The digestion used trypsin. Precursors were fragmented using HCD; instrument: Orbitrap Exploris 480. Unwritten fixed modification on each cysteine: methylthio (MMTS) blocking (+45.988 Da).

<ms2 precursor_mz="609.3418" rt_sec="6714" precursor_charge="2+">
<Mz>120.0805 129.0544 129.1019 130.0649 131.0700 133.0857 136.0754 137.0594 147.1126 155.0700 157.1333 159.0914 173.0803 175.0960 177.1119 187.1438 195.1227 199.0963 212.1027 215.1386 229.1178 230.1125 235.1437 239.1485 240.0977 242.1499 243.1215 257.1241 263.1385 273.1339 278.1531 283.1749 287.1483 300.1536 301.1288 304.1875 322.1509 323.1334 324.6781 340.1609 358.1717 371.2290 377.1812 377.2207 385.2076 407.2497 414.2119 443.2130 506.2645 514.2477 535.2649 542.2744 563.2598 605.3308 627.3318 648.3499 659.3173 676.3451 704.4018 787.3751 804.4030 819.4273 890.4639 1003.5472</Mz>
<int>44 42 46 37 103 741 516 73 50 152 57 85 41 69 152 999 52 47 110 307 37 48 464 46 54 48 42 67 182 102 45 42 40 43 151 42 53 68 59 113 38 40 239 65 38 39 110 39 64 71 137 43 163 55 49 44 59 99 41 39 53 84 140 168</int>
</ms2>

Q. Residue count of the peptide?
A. It has 11 residues.

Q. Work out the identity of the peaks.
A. 129.1019 y1-H2O | 147.1126 y1 | 187.1438 a2 | 215.1386 b2 | 278.1531 y2 | 300.1536 int LAD | 377.2207 y3 | 385.2076 int ADVV | 443.2130 int DVVE | 506.2645 y4 | 605.3308 y5 | 704.4018 y6 | 819.4273 y7 | 890.4639 y8 | 1003.5472 y9

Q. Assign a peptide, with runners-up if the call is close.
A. TILADVVEVMK, confident

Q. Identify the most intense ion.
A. The ion observed at m/z 187.1438 is a2. It represents the first 2 residues (TI), charge 1+, minus CO.